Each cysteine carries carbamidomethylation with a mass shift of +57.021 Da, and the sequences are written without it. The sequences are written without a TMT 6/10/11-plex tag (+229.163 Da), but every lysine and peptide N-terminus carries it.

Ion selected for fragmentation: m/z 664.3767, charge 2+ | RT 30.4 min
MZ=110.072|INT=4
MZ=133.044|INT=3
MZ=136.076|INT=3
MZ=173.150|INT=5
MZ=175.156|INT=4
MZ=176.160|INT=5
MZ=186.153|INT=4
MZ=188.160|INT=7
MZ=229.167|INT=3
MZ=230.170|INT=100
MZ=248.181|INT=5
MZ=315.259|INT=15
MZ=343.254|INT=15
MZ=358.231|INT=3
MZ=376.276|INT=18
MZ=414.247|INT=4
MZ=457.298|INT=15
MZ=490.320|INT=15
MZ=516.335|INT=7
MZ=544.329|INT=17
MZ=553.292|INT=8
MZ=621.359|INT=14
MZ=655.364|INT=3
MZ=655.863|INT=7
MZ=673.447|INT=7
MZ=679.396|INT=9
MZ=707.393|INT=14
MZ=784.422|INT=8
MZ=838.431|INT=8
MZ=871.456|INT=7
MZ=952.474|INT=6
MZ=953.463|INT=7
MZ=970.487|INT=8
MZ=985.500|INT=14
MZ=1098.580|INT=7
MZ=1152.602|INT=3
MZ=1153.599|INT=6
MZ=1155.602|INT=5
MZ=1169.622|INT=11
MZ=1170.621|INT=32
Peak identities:
  136.076 imm(Y)
  230.170 cleaved tag
  315.259 a1
  343.254 b1
  376.276 y1
  457.298 b2
  490.320 y2
  516.335 a3
  544.329 b3
  621.359 y3
  655.364 precursor-H2O²⁺
  655.863 precursor-NH3²⁺
  679.396 a4
  707.393 b4
  784.422 y4
  838.431 b5
  871.456 y5
  952.474 b6
  985.500 y6
Shortlist:
* LNSYMNK (very strong)
Formula: C53[13C]8H100N12[15N]2O16S | Matched intensity: 67% | Source protein: Collagen alpha-3(VI) chain (COL6A3, P12111) | Neutral mass: 1326.739 Da | Termini: one end was not made by the enzyme | Order taken from the database: none

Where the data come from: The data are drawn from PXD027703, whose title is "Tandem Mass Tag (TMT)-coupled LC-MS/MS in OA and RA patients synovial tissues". The sample derives from Homo sapiens. The sample: run type: fraction series; material: synovial tissue; mixed groups: rheumatoid arthritis pools and osteoarthritis pools; extract: high pH reversed-phase peptide fraction. Cleavage enzyme: trypsin. The peptide ions were fragmented by HCD; the mass spectrometer was Q Exactive.